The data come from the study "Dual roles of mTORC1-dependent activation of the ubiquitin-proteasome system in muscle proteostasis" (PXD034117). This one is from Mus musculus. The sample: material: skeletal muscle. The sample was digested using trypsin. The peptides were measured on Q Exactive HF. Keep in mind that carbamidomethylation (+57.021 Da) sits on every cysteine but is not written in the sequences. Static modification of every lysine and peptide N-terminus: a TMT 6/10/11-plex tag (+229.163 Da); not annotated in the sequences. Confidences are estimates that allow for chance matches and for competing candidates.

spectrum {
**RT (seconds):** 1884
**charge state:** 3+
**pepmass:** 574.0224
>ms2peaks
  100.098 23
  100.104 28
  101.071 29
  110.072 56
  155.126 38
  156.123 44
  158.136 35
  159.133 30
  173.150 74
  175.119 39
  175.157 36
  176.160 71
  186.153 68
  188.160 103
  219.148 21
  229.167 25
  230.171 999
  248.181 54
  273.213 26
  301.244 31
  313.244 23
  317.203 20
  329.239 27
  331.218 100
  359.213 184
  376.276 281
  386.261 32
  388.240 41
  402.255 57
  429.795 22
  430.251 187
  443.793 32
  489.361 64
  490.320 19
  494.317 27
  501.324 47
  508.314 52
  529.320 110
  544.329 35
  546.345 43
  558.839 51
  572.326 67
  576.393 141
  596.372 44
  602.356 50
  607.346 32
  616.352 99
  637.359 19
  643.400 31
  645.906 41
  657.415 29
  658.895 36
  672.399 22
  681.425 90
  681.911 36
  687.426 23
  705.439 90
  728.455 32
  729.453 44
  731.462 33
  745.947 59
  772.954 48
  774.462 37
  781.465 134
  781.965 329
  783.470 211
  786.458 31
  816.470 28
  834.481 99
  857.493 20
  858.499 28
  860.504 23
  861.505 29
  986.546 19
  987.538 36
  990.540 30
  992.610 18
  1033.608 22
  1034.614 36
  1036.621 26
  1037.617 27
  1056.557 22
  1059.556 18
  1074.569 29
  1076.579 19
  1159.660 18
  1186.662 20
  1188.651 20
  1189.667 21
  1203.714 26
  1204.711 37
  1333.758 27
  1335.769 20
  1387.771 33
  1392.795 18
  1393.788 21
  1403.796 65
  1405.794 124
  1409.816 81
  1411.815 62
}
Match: EAVKEESIK 99%
Modifications: only the fixed ones | Formula: C68[13C]12H137N14[15N]3O23 | Theoretical neutral mass: 1719.0387 Da | Precursor error: +3.9 ppm | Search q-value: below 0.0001 | Observed mass: 1719.045 Da
What each peak is: whole tag 230.171, y1 376.276, b2 430.251, b1 359.213, y3 576.393, b3 529.320, a1 331.218, y5 834.481, b7^2 616.352, y4 705.439, y8^2 681.425, y2 489.361, a2 402.255, b5^2 508.314, a3 501.324, y6^2 596.372, y7^2 645.906, b4^2 443.793, b7-H2O^2 607.346, internal-AVKE 657.415, y5-H2O 816.470, y4-H2O 687.426